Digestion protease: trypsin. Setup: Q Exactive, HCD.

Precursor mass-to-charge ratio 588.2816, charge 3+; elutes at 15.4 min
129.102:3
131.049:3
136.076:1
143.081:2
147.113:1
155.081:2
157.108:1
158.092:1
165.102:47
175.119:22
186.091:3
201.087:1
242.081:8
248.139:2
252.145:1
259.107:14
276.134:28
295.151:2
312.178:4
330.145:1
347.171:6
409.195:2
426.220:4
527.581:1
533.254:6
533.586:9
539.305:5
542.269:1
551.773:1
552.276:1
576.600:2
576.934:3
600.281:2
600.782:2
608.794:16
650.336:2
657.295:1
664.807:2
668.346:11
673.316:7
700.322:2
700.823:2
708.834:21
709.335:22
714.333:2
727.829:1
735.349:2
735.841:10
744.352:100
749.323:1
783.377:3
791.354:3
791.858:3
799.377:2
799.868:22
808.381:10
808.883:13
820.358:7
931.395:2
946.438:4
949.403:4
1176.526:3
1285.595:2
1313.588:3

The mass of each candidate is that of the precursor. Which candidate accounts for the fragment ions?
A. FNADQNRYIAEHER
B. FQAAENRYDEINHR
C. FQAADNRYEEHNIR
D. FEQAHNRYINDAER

Candidate B.

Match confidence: high
Peaks accounted for: 175.119 -> y1; 312.178 -> y2; 426.220 -> y3; 539.305 -> y4; 668.346 -> y5; 783.377 -> y6; 946.438 -> y7; 551.773 -> y8++; 608.794 -> y9++; 673.316 -> y10++; 708.834 -> y11++; 744.352 -> y12++; 808.381 -> y13++; 276.134 -> b2; 347.171 -> b3; 157.108 -> y1-H2O; 158.092 -> y1-NH3; 295.151 -> y2-NH3; 650.336 -> y5-H2O; 600.281 -> y9-NH3++; 664.807 -> y10-NH3++; 700.322 -> y11-NH3++; 735.349 -> y12-H2O++; 735.841 -> y12-NH3++; 799.868 -> y13-NH3++; 259.107 -> b2-NH3; 330.145 -> b3-NH3; 799.377 -> b7-H2O; 248.139 -> a2; 143.081 -> int. AA; 201.087 -> int. AE; 136.076 -> Y immonium; 552.276 -> y8++ iso1; 600.782 -> y9-NH3++ iso1; 700.823 -> y11-NH3++ iso1; 709.335 -> y11++ iso1; 808.883 -> y13++ iso1